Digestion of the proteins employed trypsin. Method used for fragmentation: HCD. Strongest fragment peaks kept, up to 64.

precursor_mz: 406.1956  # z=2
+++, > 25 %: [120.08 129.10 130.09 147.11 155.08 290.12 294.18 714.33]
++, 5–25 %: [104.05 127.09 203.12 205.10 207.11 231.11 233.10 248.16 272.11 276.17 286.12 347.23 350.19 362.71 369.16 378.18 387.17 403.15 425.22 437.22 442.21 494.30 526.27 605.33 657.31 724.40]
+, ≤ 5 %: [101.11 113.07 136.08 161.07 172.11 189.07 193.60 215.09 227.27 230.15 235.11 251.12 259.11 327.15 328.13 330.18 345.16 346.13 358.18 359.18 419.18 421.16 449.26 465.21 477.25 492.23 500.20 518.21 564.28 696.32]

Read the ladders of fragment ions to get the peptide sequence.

A neutral mass of 810.377 Da follows from the precursor at m/z 406.1956 with charge 2+.

y ladder, starting at 19.018 for water plus a proton, read from the C-terminus:
y1 147.11: +128.09 = K
y2 294.18: +147.07 = F
y3 425.22: +131.04 = M
y4 526.27: +101.05 = T
y5 657.31: +131.04 = M
y6 714.33: +57.02 = G
Step from the final y ion to the whole peptide (MH+): 97.05 = P

For the b series, read from the N-terminus and start from a proton (1.007):
b2 155.08: +154.07 = tentatively G + P, order unknown
b3 286.12: +131.04 = M
b4 387.17: +101.05 = T
b5 518.21: +131.04 = M
What remains between the final b ion and the whole peptide (MH+, less water)? 275.16 = tentatively F + K, order unknown

This spectrum was matched to PGMTMFK, which has a computed mass of 810.377 Da.

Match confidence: very strong, 99%
Peak assignments: imm F 120.08 | y1-H2O 129.10 | y6 714.33 | y1 147.11 | y1-NH3 130.09 | y2 294.18 | b2 155.08 | internal GMT 290.12 | b4-H2O 369.16 | imm M 104.05 | b4 387.17 | a2 127.09 | y3 425.22 | y4 526.27 | b3 286.12 | internal MT 233.10 | internal GMT-H2O 272.11 | y5 657.31 | y2-H2O 276.17 | internal MT-CO 205.10 | b5-H2O 500.20 | internal GMTM 421.16 | b5 518.21 | internal GM 189.07 | y6-H2O 696.32 | a4 359.18 | internal MT-H2O 215.09 | internal GM-CO 161.07 | imm K 101.11